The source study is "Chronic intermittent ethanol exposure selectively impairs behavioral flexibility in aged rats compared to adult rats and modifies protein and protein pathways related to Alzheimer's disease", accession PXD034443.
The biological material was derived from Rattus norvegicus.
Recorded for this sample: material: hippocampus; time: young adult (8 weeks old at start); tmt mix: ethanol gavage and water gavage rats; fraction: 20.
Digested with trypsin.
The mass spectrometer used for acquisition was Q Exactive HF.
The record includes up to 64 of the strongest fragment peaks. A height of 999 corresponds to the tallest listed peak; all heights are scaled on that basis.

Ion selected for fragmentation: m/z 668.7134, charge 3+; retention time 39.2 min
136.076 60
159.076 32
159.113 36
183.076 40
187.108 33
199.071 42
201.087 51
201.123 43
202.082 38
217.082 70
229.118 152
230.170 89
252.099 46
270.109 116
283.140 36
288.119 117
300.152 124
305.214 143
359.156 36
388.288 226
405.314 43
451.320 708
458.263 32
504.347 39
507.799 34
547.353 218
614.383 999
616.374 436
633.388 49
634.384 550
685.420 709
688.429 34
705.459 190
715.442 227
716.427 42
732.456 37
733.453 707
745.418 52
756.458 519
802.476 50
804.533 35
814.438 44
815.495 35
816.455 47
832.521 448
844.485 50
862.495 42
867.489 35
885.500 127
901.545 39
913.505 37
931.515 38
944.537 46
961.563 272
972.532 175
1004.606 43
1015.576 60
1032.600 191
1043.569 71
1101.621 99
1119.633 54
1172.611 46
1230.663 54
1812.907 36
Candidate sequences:
1) K(+304.21)NSVVEASEAAYK(+304.21) (0.85)
2) (+304.21)-KNSVVEASEAAYK(+304.21) (0.10)
Modified residues: a TMTpro tag on K1 and a TMTpro tag on K13
Formula: C76[13C]14H148N18[15N]4O28
Calculated monoisotopic mass: 2003.1185 Da
Precursor mass error: -0.0 ppm
Explained intensity: 87%
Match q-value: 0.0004
Taxon: Rattus norvegicus
Observed mass: 2003.118 Da
Fragment ions (first sequence): y1 451.32; y2 614.38; y3 685.42; y4 756.46; y5 885.50; y6 972.53; y7 1043.57; y8 1172.61; b2 547.35; b3 634.38; b4 733.45; b5 832.52; b6 961.56; b7 1032.60; b8 1119.63; y5-H2O 867.49; b3-H2O 616.37; b4-H2O 715.44; b4-NH3 716.43; b5-NH3 815.50; b6-NH3 944.54; b7-NH3 1015.58; b7-H2O 2+ 507.80; b8-H2O 1101.62; b9-H2O 1230.66; a1 405.31; a4 705.46; a7 1004.61; AS internal 159.08; SV-CO internal 159.11; EA-H2O internal 183.08; SV internal 187.11; SE-H2O internal 199.07; EA internal 201.09; VE-CO internal 201.12; NS internal 202.08; SE internal 217.08; VE internal 229.12; EAS-H2O internal 270.11; EAS internal 288.12; ASEA internal 359.16; imm Y 136.08; cleaved tag 305.21